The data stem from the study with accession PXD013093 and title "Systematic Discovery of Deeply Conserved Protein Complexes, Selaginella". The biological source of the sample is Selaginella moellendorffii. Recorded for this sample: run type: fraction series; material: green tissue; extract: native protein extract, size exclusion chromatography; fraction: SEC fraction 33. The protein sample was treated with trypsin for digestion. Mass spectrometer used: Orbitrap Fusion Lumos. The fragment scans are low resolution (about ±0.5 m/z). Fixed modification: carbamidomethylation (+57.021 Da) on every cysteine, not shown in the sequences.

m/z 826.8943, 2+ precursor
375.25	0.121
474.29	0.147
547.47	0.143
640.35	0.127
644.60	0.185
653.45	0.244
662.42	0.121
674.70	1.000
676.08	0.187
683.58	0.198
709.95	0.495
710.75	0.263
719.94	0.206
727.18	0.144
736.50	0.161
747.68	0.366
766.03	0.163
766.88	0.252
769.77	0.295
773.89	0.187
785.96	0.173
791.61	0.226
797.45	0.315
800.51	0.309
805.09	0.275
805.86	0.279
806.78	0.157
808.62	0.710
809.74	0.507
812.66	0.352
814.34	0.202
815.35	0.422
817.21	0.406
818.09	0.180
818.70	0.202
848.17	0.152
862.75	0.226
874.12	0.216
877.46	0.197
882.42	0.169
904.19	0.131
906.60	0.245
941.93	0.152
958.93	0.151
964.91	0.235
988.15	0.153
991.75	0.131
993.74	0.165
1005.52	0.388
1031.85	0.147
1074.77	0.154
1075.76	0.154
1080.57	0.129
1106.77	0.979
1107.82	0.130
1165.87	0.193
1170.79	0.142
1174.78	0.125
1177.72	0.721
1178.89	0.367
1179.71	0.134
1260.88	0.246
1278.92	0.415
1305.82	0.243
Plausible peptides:
1. SFLQADEDSWVVEK	almost certain, 99%
PTMs: none | Share of listed intensity explained: 31% | Bond coverage: 9 of 13 | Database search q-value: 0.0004 | Order not shown by the fragments: S1-F2, W10-V11, V12-K14
Assignments: {"b(5)": 547.47, "b(6)-H2O or y(11)-H2O²⁺": 644.60, "b(6)": 662.42, "y(12)²⁺": 709.95, "y(6)": 747.68, "b(7)": 791.61, "y(7)": 862.75, "b(8)": 906.60, "y(8)": 991.75, "b(9)": 993.74, "y(9)": 1106.77, "y(9) iso1": 1107.82, "y(10)": 1177.72, "y(10) iso1": 1178.89, "b(11)": 1278.92, "y(11)": 1305.82}